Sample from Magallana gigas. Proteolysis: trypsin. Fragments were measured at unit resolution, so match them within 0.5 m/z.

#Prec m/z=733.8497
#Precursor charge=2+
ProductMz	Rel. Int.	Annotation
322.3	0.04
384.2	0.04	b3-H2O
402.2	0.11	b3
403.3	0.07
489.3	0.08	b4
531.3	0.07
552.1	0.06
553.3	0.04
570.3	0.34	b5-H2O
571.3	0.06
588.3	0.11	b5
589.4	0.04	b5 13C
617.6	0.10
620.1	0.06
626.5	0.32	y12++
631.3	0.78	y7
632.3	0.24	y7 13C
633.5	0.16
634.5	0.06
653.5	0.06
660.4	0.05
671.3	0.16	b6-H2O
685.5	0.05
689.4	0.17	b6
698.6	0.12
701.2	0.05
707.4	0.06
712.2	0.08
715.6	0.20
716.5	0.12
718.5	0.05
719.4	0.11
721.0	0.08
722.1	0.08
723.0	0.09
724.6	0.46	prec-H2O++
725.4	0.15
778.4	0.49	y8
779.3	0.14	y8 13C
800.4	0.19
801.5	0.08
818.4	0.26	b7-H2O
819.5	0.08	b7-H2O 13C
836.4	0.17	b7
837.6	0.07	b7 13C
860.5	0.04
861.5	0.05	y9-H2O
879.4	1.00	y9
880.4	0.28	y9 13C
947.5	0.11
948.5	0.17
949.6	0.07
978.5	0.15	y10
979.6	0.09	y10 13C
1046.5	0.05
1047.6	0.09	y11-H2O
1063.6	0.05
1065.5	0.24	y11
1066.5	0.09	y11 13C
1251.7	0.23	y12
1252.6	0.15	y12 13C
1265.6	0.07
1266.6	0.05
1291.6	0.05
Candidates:
1. SQWSVTFPESGGGK (90%)
Mods: none | Monoisotopic mass: 1465.6838 Da | Backbone bonds with an ion: 6 of 13 | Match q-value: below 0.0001 | Measured neutral mass: 1465.685 Da | Order not shown by the fragments: S1-Q2, P8-K14